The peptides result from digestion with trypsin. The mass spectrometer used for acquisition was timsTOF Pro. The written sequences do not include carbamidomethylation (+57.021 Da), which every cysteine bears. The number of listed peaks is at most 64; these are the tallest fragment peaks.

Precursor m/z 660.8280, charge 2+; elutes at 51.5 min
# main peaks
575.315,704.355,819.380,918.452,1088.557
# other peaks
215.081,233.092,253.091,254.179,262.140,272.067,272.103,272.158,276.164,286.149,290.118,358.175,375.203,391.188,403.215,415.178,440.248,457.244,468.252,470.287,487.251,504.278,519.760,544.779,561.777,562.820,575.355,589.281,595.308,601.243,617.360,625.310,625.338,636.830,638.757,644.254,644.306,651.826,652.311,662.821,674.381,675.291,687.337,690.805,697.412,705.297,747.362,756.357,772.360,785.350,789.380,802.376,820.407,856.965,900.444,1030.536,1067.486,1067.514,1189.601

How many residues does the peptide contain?
It contains 12 residues.

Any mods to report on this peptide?
The answer is no.

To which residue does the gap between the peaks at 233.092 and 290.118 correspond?
The spacing of 57.026 matches glycine (G), whose residue mass is 57.021.

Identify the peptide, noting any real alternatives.
MTGLVDEAIDTR
Probability correct: 99%

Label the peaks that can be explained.
- b2-18, 215.081
- b2, 233.092
- b3-18, 272.103
- internal TGL, 272.158
- y2, 276.164
- b3, 290.118
- y3, 391.188
- internal VDEA, 415.178
- y4-17, 487.251
- y4, 504.278
- y10^2, 544.779
- y5, 575.315
- y11^2, 595.308
- p-18^2, 651.826
- p-17^2, 652.311
- y6-17, 687.337
- y6, 704.355
- y7, 819.380
- y8-18, 900.444
- y8, 918.452
- y10, 1088.557
- y11, 1189.601

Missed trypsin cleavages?
It has none.